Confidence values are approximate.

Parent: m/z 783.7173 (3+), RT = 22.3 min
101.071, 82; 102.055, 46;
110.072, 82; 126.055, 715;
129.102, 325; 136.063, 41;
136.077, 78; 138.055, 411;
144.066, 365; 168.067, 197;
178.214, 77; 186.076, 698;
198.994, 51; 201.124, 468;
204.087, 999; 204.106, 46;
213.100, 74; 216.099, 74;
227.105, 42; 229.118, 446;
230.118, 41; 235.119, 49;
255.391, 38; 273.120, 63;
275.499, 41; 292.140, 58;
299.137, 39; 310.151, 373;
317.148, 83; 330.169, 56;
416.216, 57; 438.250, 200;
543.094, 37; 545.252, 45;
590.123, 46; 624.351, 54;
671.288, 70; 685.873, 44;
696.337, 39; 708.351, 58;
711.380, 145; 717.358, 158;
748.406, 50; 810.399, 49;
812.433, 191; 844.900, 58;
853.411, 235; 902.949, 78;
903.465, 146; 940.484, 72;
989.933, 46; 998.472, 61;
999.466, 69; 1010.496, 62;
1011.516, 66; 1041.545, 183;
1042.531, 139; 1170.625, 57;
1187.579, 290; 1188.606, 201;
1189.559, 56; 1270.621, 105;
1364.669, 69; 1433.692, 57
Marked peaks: 213.100: y2, 310.151: y3, 438.250: y4, 624.351: y6, 711.380: y7, 812.433: y8, 940.484: y9, 1041.545: y10, 1270.621: y12, 1433.692: y13, 717.358: y13(2+), 853.411: y16(2+), 902.949: y17(2+), 1010.496: y19(2+), 229.118: b2, 330.169: b3, 545.252: b5, 292.140: y3-H2O, 708.351: y13-H2O(2+), 844.900: y16-NH3(2+), 201.124: a2, 273.120: int. SGQ, 299.137: int. TSQ-H2O, 317.148: int. TSQ, 416.216: int. TSQV, 101.071: imm(Q), 102.055: imm(E), 110.072: imm(H), 136.077: imm(Y)
Candidates, best first: {"VETSQVSGQYTQTQTSSVKPHG": "99%"}
Modifications: none
Precursor error: +2.4 ppm
Cleavages seen: 14 of 21
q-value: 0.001
Source protein: Protein lingerer-like (LOC103519259, A0A1S3DJZ2)
Position in protein: 257-278
Neutral mass: 2348.130 Da
Stretches of unproven order: V1-E2, S4-Q5, S7-Q9, T11-Q12, S17-V18, H21-G22

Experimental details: In terms of species, the sample is from Diaphorina citri. No protease digestion was performed before the peptides were measured. Instrument | Orbitrap Fusion Lumos.